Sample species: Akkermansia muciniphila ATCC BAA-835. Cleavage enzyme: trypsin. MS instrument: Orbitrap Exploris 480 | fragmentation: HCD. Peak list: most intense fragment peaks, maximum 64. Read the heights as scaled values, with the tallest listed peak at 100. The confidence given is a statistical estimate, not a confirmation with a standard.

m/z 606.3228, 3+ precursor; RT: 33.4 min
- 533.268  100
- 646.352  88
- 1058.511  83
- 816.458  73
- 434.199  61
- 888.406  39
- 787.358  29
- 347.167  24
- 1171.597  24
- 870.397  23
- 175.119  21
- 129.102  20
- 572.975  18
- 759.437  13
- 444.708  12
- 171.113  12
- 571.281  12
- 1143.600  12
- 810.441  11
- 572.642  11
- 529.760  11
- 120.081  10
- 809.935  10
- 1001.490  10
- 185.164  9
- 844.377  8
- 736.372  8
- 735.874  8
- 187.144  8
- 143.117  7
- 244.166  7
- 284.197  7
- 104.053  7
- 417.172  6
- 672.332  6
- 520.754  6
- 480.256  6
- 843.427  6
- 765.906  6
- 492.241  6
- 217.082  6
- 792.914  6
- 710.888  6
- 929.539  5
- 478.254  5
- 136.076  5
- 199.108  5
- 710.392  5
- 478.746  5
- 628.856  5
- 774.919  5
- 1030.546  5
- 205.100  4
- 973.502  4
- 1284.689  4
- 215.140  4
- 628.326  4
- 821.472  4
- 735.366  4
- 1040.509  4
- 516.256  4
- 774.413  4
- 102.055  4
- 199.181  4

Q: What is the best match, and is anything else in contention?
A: GRDIETDTLGILVSGDR
Assignment confidence: highly likely
Not ruled out: none in contention

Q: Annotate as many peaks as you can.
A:
175.119  y1
347.167  y3
434.199  y4
533.268  y5
646.352  y6
759.437  y7
816.458  y8
929.539  y9
571.281  b5
672.332  b6
787.358  b7
888.406  b8
444.708  b8++
1001.490  b9
1058.511  b10
529.760  b10++
1171.597  b11
1284.689  b12
417.172  y4-NH3
870.397  b8-H2O
492.241  b9-H2O++
1040.509  b10-H2O
520.754  b10-H2O++
1143.600  a11
143.117  internal LG-CO
171.113  internal LG
187.144  internal TL-CO
215.140  internal TL
217.082  internal TD
284.197  internal LGI
102.055  immonium E

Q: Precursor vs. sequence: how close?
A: The computed m/z is 606.3182; the error is therefore +7.7 ppm.

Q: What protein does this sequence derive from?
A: Phenylalanine--tRNA ligase beta subunit (pheT, B2UP38), residues 627 to 643.